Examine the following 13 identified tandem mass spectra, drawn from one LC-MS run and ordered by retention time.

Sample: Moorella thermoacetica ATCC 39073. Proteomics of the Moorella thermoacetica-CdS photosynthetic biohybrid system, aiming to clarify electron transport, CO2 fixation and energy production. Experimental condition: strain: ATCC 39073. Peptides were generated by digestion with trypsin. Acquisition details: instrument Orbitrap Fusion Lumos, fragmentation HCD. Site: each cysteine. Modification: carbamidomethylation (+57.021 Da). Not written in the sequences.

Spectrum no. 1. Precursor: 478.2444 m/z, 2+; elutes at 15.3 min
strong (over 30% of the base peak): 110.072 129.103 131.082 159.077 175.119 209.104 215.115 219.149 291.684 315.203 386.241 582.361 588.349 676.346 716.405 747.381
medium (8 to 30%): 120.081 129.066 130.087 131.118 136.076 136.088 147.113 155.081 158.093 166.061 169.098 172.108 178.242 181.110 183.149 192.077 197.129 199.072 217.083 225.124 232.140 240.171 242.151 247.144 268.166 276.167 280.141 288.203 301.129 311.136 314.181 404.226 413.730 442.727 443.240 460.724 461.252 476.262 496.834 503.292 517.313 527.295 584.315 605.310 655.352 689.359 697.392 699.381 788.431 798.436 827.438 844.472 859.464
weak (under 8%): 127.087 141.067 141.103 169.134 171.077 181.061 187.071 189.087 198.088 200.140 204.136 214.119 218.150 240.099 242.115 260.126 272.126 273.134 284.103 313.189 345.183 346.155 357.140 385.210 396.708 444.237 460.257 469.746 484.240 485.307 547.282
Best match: AHAAELMGR - 99%
Mods: none
Peak assignments: 110.07 (immonium H), 158.09 (y1-NH3), 175.12 (y1), 181.11 (a2), 209.10 (b2), 215.12 (y2-NH3), 232.14 (y2), 272.13 (int(AAE)), 280.14 (b3), 346.16 (y3-NH3), 385.21 (int(AAEL)), 442.73 (y8 2+), 476.26 (y4), 605.31 (y5), 676.35 (y6), 747.38 (y7)

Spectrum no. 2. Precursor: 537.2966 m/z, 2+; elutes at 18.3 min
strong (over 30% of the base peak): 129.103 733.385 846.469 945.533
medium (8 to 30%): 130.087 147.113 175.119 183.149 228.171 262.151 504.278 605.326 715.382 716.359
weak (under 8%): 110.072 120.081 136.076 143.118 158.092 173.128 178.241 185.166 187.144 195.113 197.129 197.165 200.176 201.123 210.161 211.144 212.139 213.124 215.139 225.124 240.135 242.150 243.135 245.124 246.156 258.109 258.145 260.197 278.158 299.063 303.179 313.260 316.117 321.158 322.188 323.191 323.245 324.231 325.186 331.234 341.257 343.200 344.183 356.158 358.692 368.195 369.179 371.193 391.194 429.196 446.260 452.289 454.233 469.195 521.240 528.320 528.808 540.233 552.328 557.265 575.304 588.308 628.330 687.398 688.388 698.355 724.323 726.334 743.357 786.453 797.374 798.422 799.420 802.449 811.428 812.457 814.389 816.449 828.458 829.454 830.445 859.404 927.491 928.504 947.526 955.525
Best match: KEQLEDAIK - 90%
Mods: none
Source protein: Elongation factor P (efp, Q2RI92)
Peak assignments: 129.10 (y1-H2O), 130.09 (y1-NH3), 147.11 (y1), 240.14 (b2-H2O), 258.15 (b2), 260.20 (y2), 331.23 (y3), 368.20 (b3-H2O), 369.18 (b3-NH3), 446.26 (y4), 575.30 (y5), 628.33 (b5), 688.39 (y6), 726.33 (b6-NH3), 743.36 (b6), 797.37 (b7-NH3), 799.42 (y7-NH3), 814.39 (b7), 816.45 (y7)

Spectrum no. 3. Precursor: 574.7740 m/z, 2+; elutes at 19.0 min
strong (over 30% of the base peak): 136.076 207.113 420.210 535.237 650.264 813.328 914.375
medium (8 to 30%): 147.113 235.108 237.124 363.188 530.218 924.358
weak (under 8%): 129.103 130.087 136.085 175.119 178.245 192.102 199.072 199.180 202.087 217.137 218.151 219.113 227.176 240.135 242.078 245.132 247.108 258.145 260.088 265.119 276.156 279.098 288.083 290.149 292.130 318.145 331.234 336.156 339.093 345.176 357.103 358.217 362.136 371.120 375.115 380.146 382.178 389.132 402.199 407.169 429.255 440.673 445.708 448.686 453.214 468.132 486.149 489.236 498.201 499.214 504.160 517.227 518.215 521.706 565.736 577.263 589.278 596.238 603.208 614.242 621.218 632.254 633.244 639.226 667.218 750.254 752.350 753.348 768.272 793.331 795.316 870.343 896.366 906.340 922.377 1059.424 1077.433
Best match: LIETDGDETR - 90%
Mods: none
Peak assignments: 175.12 (y1), 199.18 (a2), 227.18 (b2), 577.26 (y5), 793.33 (y7), 922.38 (y8)

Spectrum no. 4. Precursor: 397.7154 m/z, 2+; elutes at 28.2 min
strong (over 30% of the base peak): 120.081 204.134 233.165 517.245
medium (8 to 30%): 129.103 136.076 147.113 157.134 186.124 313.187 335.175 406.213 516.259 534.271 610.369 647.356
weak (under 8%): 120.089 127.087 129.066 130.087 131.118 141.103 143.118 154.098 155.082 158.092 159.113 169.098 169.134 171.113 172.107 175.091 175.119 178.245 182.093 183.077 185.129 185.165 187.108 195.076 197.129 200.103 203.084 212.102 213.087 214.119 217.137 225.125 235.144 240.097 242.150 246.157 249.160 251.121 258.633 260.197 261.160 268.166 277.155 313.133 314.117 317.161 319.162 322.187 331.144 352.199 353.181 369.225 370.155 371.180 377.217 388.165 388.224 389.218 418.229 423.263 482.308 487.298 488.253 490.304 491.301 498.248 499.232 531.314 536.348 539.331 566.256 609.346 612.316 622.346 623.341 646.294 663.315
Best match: FLQAMGK - 99%
Mods: none
Peak assignments: 120.08 (immonium F), 129.10 (y1-H2O), 130.09 (y1-NH3), 147.11 (y1), 172.11 (int(QA-CO)), 175.09 (int(AM-CO)), 186.12 (y2-H2O), 187.11 (y2-NH3), 200.10 (int(QA)), 203.08 (int(AM)), 204.13 (y2), 233.17 (a2), 242.15 (int(LQ)), 261.16 (b2), 331.14 (int(QAM)), 335.18 (y3), 388.17 (int(QAMG)), 389.22 (b3), 406.21 (y4), 517.25 (y5-NH3), 534.27 (y5), 647.36 (y6)
Another precursor seems to contribute: ALAGLPPR (2+, m/z 397.75): 175.12 (y1), 185.13 (b2), 313.19 (b4), 369.23 (y3), 482.31 (y4), 539.33 (y5), 610.37 (y6)

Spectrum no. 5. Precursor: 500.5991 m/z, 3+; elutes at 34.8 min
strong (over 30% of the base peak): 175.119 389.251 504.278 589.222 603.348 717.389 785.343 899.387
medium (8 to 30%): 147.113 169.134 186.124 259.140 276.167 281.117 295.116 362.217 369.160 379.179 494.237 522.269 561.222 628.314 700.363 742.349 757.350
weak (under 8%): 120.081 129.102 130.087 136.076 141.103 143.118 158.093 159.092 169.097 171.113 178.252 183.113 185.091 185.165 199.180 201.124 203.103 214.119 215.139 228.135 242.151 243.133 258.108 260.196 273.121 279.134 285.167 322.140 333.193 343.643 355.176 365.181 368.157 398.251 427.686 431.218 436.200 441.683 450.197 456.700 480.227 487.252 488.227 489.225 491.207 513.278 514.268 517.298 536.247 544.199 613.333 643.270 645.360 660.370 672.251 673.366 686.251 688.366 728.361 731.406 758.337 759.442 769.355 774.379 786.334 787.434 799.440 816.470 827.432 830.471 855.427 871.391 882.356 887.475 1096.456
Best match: RQLDDNLQEQLK - 90%
Mods: none
Peak assignments: 129.10 (y1-H2O), 130.09 (y1-NH3), 147.11 (y1), 260.20 (y2), 285.17 (b2), 398.25 (b3), 513.28 (b4), 517.30 (y4), 645.36 (y5), 742.35 (b6), 827.43 (a7), 855.43 (b7)

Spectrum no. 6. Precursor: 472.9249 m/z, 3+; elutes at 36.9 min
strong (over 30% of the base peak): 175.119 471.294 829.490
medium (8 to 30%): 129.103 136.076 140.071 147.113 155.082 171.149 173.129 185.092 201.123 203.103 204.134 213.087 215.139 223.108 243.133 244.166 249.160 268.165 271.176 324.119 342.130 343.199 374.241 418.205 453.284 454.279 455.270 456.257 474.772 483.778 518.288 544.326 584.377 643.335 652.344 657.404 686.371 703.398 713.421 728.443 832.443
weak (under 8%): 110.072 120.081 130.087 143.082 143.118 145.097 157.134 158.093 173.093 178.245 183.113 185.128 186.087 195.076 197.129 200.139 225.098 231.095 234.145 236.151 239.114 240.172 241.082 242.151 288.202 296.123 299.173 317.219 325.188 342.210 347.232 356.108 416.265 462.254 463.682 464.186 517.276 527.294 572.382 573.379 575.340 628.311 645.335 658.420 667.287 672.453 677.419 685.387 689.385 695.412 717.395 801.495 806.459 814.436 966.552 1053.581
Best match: ISYSHTALQQLR - 99%
Mods: none
Peak assignments: 110.07 (immonium H), 136.08 (immonium Y), 158.09 (y1-NH3), 173.13 (a2), 175.12 (y1), 183.11 (b2-H2O), 201.12 (b2), 271.18 (y2-NH3), 288.20 (y2), 416.27 (y3), 474.77 (y8-H2O 2+), 483.78 (y8 2+), 518.29 (y9-H2O 2+), 527.29 (y9 2+), 544.33 (y4), 643.34 (y11-H2O 2+), 652.34 (y11 2+), 657.40 (y5), 728.44 (y6), 829.49 (y7), 966.55 (y8), 1053.58 (y9)
Another precursor seems to contribute: ETELPGIGK (2+, m/z 472.26): 147.11 (y1), 204.13 (y2), 317.22 (y3), 374.24 (y4), 471.29 (y5), 584.38 (y6), 713.42 (y7)

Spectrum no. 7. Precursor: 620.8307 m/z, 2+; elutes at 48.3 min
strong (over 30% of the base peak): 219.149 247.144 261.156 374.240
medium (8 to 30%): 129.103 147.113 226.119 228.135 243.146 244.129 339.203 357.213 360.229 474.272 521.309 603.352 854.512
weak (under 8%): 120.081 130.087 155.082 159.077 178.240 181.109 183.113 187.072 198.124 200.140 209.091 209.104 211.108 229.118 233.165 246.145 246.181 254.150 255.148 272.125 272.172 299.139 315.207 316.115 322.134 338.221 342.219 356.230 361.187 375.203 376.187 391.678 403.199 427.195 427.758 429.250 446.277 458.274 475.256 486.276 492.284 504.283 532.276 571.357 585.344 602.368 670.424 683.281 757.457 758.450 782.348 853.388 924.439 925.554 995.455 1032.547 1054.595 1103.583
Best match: GEEAPSVLSVPR - 90%
Mods: none
Peak assignments: 159.08 (a2), 187.07 (b2), 255.15 (y2-NH3), 272.17 (y2), 316.12 (b3), 427.76 (y8 2+), 458.27 (y4), 571.36 (y5), 670.42 (y6), 757.46 (y7), 854.51 (y8), 925.55 (y9), 1054.60 (y10)

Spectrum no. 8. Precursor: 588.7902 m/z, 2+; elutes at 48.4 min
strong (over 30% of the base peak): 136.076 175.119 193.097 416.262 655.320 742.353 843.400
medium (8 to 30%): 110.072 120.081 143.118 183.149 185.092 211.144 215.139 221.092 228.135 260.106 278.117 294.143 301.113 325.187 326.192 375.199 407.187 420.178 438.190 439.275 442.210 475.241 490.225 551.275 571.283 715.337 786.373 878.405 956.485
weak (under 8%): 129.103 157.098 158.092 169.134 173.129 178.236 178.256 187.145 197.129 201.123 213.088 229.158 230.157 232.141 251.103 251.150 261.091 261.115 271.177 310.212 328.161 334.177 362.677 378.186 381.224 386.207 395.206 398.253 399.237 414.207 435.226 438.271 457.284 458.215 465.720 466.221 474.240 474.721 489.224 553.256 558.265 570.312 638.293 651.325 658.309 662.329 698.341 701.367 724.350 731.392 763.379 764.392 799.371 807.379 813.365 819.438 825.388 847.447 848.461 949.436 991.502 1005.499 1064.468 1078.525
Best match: GYITSPYGYR - 99%
Mods: none
Peak assignments: 136.08 (immonium Y), 158.09 (y1-NH3), 175.12 (y1), 193.10 (a2), 221.09 (b2), 328.16 (y5 2+), 334.18 (b3), 362.68 (y6-H2O 2+), 395.21 (y3), 435.23 (b4), 551.28 (y9-H2O 2+), 558.27 (y4), 638.29 (y5-NH3), 655.32 (y5), 742.35 (y6), 825.39 (y7-H2O), 843.40 (y7), 956.49 (y8)
Another precursor seems to contribute: HYHLFDYAGAPDAER (3+, m/z 587.94): 375.20 (y3), 438.19 (b3), 490.23 (y4), 698.34 (b5), 715.34 (y7), 786.37 (y8), 813.37 (b6), 949.44 (y9), 1064.47 (y10)

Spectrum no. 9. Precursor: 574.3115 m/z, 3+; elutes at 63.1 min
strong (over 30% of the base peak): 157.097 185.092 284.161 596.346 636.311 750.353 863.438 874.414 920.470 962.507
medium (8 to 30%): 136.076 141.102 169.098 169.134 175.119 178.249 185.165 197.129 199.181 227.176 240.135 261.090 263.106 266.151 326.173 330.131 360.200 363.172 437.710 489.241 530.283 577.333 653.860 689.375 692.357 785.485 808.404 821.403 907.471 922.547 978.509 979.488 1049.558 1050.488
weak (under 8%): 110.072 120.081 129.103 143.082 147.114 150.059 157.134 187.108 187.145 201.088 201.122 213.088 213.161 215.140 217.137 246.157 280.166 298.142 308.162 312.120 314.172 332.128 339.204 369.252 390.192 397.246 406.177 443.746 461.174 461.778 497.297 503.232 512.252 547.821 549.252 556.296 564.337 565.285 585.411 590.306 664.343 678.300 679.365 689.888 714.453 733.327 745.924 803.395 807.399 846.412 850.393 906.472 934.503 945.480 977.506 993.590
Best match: ETLADPTAHAEIIALR - 90%
Mods: none
Source protein: tRNA-specific adenosine deaminase (tadA, Q2RMH4)
Peak assignments: 110.07 (immonium H), 175.12 (y1), 213.09 (b2-H2O), 326.17 (b3-H2O), 461.78 (y8 2+), 497.30 (y9 2+), 547.82 (y10 2+), 585.41 (y5), 596.35 (y11 2+), 653.86 (y12 2+), 689.38 (y13 2+), 714.45 (y6), 745.92 (y14 2+), 785.49 (y7), 922.55 (y8), 993.59 (y9)

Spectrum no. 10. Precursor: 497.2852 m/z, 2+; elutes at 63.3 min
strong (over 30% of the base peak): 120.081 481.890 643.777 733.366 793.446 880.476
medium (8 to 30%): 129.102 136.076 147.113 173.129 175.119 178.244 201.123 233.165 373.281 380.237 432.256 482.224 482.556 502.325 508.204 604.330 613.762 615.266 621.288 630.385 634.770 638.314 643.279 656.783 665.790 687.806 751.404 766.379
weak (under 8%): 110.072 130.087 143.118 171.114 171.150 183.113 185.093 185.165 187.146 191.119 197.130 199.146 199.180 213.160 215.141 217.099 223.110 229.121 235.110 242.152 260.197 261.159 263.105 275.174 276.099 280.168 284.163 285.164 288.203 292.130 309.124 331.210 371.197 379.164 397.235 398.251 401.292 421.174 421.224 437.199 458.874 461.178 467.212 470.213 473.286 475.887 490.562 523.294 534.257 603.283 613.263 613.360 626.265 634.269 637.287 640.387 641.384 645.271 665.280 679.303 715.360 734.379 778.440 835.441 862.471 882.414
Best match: ISYQELLK - 99%
Mods: none
Source protein: Major facilitator superfamily MFS_1 (Moth_1860, Q2RHC9)
Peak assignments: 129.10 (y1-H2O), 130.09 (y1-NH3), 136.08 (immonium Y), 147.11 (y1), 173.13 (a2), 183.11 (b2-H2O), 201.12 (b2), 260.20 (y2), 373.28 (y3), 379.16 (int(SYQ)), 421.17 (int(YQE)), 502.33 (y4), 508.20 (int(SYQE)), 534.26 (int(YQEL)), 603.28 (b5-H2O), 613.36 (y5-NH3), 621.29 (b5), 630.39 (y5), 734.38 (b6), 793.45 (y6), 862.47 (y7-H2O), 880.48 (y7)

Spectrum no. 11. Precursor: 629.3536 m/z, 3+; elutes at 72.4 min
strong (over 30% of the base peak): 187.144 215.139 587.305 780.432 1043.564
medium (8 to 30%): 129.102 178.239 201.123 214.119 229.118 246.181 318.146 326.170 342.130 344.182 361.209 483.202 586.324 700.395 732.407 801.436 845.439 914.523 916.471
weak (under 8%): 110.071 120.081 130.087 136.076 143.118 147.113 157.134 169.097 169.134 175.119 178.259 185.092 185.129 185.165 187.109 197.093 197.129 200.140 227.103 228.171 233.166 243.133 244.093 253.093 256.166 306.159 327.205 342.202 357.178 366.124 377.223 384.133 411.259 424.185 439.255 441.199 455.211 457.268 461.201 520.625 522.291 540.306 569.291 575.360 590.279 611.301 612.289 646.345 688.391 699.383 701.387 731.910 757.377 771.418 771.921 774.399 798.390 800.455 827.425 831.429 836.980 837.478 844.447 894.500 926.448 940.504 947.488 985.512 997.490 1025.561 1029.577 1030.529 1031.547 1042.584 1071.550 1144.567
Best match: VNIPSYLVRPGDTISVR - 90%
Mods: none
Peak assignments: 136.08 (immonium Y), 175.12 (y1), 197.09 (b2-NH3), 214.12 (b2), 327.21 (b3), 457.27 (y4-NH3), 520.63 (y14 3+), 575.36 (y5), 688.39 (y12 2+), 731.91 (y13 2+), 732.41 (y13 2+ 13C), 771.42 (y14-H2O 2+), 771.92 (y14-NH3 2+), 780.43 (y14 2+), 827.43 (y8-NH3), 836.98 (y15 2+), 837.48 (y15 2+ 13C), 844.45 (y8), 1025.56 (b9-NH3), 1042.58 (b9)

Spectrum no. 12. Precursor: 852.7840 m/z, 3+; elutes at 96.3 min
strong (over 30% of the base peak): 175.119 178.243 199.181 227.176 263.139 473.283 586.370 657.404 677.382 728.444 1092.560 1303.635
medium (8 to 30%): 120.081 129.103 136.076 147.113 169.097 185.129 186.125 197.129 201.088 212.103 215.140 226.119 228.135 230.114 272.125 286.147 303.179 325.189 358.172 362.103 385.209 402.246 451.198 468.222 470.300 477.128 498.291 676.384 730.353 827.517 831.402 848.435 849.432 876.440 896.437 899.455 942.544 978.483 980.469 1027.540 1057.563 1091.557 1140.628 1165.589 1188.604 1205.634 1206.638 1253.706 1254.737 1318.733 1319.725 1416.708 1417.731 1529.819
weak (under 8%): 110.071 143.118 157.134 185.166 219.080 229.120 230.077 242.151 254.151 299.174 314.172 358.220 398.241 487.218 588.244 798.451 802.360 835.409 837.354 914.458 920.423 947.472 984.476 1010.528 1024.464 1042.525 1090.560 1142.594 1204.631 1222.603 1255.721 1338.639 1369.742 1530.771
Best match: ILTQQEADKLIDMDDVAAIAVQR - 99%
Mods: none
Peak assignments: 157.13 (int(AI-CO)), 175.12 (y1), 185.13 (int(AI)), 197.13 (int(LT-H2O)), 199.18 (a2), 201.09 (int(EA)), 212.10 (int(TQ-H2O)), 215.14 (int(LT)), 227.18 (b2), 228.14 (int(VQ)), 229.12 (int(ID)), 230.11 (int(TQ)), 242.15 (int(VAA)), 286.15 (y2-NH3), 299.17 (int(AVQ)), 303.18 (y2), 358.17 (int(TQQ)), 362.10 (int(DMD)), 402.25 (y3), 470.30 (int(DKLI)), 473.28 (y4), 477.13 (int(DMDD)), 487.22 (int(TQQE)), 586.37 (y5), 657.40 (y6), 728.44 (y7), 827.52 (y8), 899.46 (b8), 942.54 (y9), 978.48 (y18-NH3 2+), 1010.53 (b9-NH3), 1027.54 (b9), 1042.53 (b19 2+), 1057.56 (y10), 1140.63 (b10), 1165.59 (y21 2+), 1188.60 (y11), 1253.71 (b11), 1303.64 (y12), 1416.71 (y13), 1529.82 (y14)

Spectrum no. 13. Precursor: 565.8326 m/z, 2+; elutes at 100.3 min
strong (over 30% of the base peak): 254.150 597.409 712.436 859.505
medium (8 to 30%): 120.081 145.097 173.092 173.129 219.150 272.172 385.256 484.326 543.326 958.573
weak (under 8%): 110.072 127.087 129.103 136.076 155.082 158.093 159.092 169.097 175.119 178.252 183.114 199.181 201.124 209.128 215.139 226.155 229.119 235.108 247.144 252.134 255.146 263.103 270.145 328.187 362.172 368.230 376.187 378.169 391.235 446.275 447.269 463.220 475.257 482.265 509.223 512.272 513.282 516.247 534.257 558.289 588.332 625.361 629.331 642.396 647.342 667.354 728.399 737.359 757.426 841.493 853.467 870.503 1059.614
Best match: ATVFDLVLPR - 99%
Mods: none
Peak assignments: 120.08 (immonium F), 145.10 (a2), 155.08 (b2-H2O), 158.09 (y1-NH3), 173.09 (b2), 173.13 (int(TV-CO)), 175.12 (y1), 183.11 (int(TV-H2O)), 201.12 (int(TV)), 219.15 (int(VF-CO)), 229.12 (int(DL)), 235.11 (int(FD-CO)), 247.14 (int(VF)), 254.15 (b3-H2O), 255.15 (y2-NH3), 263.10 (int(FD)), 272.17 (y2), 328.19 (int(DLV)), 362.17 (int(VFD)), 368.23 (y3-NH3), 376.19 (int(FDL)), 385.26 (y3), 463.22 (int(TVFD)), 475.26 (int(VFDL)), 484.33 (y4), 516.25 (b5-H2O), 534.26 (b5), 597.41 (y5), 629.33 (b6-H2O), 647.34 (b6), 712.44 (y6), 728.40 (b7-H2O), 958.57 (y8), 1059.61 (y9)